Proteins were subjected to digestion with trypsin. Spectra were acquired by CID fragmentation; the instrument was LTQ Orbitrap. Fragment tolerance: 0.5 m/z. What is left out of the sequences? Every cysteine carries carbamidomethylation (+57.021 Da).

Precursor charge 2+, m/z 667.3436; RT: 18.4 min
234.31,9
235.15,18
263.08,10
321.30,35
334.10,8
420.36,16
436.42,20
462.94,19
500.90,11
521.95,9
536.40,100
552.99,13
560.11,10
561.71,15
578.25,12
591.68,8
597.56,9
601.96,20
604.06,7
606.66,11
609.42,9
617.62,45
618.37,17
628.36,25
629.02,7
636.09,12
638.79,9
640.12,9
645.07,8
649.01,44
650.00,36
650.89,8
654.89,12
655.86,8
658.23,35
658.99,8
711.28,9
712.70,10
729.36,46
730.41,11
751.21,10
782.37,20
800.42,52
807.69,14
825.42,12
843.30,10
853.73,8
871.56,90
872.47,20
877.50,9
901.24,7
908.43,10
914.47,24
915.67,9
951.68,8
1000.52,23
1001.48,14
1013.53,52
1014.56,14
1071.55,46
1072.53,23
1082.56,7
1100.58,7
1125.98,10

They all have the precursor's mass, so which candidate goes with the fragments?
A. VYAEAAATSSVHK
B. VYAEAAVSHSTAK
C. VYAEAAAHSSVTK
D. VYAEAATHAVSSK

VYAEAATHAVSSK, listed as D.

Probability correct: 0.99
Marked peaks:
321.30: y3
420.36: y4
628.36: y6
729.36: y7
800.42: y8
871.56: y9
436.42: y9++
1000.52: y10
500.90: y10++
1071.55: y11
536.40: y11++
263.08: b2
334.10: b3
843.30: b8
914.47: b9
1013.53: b10
1100.58: b11
825.42: b8-H2O
1082.56: b11-H2O
235.15: a2
658.23: p-H2O++
730.41: y7 13C
872.47: y9 13C
915.67: b9 13C
1001.48: y10 13C
1014.56: b10 13C
1072.53: y11 13C